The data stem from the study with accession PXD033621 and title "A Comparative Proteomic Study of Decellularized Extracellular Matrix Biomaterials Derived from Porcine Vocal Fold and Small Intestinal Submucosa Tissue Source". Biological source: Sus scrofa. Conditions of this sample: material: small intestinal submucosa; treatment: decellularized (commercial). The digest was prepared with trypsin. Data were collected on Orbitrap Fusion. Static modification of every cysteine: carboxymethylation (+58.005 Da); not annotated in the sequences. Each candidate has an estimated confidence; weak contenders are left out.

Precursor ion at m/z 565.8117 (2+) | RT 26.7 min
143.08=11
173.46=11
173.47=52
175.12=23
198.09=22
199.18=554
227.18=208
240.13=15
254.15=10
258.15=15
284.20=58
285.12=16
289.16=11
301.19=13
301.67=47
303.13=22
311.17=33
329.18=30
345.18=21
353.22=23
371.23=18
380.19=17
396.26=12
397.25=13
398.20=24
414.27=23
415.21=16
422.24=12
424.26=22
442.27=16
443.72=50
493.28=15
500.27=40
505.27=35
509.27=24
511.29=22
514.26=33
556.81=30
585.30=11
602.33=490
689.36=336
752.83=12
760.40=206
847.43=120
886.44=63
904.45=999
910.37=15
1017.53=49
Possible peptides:
1. LLGSASPGSSVR (high, 99%)
Modified residues: none
Calculated monoisotopic mass: 1129.6091 Da
Precursor error: -0.3 ppm
Intensity explained: 92%
Bonds covered: 8 of 11
Precursor neutral mass: 1129.609 Da
Order not fixed by the main ion series: G8-V11
Ions assigned: y_10 (904.45), a_2 (199.18), y_6 (602.33), y_7 (689.36), b_2 (227.18), y_8 (760.40), y_9 (847.43), y_10-H2O (886.44), b_3 (284.20), y_10-H2O²⁺ (443.72), y_11 (1017.53), y_6²⁺ (301.67), y_11-H2O²⁺ (500.27), y_5 (505.27), internal LGSA (329.18), prec-H2O²⁺ (556.81), y_11²⁺ (509.27), y_1 (175.12), b_4-H2O (353.22), a_5 (414.27), b_6-H2O (511.29), b_5-H2O (424.26), internal GSAS (303.13), y_7²⁺ (345.18), b_4 (371.23), b_5 (442.27), y_9-H2O²⁺ (415.21), internal LGS-H2O (240.13), internal LGS (258.15), y_6-NH3 (585.30)